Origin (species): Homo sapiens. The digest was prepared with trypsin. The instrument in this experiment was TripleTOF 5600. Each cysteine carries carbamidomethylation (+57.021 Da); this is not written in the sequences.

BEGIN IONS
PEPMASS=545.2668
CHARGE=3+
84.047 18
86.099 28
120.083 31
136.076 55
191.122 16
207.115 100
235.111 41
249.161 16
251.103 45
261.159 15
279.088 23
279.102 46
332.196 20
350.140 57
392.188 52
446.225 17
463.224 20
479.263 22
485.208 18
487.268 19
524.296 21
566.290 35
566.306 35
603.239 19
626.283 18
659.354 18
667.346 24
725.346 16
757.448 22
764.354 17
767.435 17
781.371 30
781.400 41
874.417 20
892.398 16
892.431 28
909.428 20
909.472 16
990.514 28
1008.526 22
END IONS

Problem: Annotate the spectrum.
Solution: y2 +NK 261.159; y3 +A 332.196; y4 +F 479.263; y5 +S 566.290; y6 +T 667.346; y7 +N 781.371; y8 +Q 909.428; y9 +V 1008.526; b2 +AY 235.111; b3 +D 350.140; b5 +YL 626.283; b6 +V 725.346; y7-NH3 764.354; y8-NH3 892.431; y8-H2O++ 446.225; y9-H2O 990.514; a2 207.115; int YD-CO 251.103; int YD 279.102; immonium L/I 86.099; immonium F 120.083; immonium Y 136.076

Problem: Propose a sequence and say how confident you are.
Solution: AYDYLVQNTSFANK (prob. 99%)

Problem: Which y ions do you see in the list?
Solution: y2, y3, y4, y5, y6, y7, y8 and y9.